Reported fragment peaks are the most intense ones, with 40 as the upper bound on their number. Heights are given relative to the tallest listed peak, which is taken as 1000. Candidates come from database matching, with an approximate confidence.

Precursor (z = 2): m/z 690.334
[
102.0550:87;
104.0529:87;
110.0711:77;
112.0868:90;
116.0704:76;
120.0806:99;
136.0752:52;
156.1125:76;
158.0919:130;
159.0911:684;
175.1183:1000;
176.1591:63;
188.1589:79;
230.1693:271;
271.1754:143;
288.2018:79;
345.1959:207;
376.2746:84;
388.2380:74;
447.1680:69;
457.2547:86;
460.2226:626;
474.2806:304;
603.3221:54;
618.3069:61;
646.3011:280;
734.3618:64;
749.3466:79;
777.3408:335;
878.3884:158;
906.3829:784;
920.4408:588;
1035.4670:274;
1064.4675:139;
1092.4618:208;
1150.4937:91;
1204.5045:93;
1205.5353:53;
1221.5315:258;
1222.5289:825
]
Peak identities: y1 (175.1183), y2 (288.2018), y3 (474.2806), y4 (603.3221), y5 (734.3618), y6 (920.4408), y7 (1035.4670), b1 (345.1959), b2 (460.2226), b3 (646.3011), b4 (777.3408), b5 (906.3829), b6 (1092.4618), b7 (1205.5353), y1-NH3 (158.0919), y2-NH3 (271.1754), y3-NH3 (457.2547), a3 (618.3069), a4 (749.3466), a5 (878.3884), a6 (1064.4675), int(WME) (447.1680), imm(E) (102.0550), imm(M) (104.0529), imm(R-NH3) (112.0868), imm(W) (159.0911), tag ion (230.1693)
First choice: [TMT6plex]-DDWMEWLR
Certainty: very strong
Modifications: a TMT 6/10/11-plex tag on the N-terminus | Calculated mass: 1378.6543 Da | Explained intensity: 78% | Bond coverage: 7 of 7 | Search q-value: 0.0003 | Protein: Serine/threonine-protein kinase TOR (NEMVEDRAFT_v1g162805, A7RU99) | Residues: 1253-1260

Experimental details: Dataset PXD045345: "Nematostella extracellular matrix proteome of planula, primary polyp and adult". This sample is of Nematostella vectensis origin. The sample: material: decellularized mesoglea (extracellular matrix). The protease used was trypsin. Acquisition was done on Q Exactive.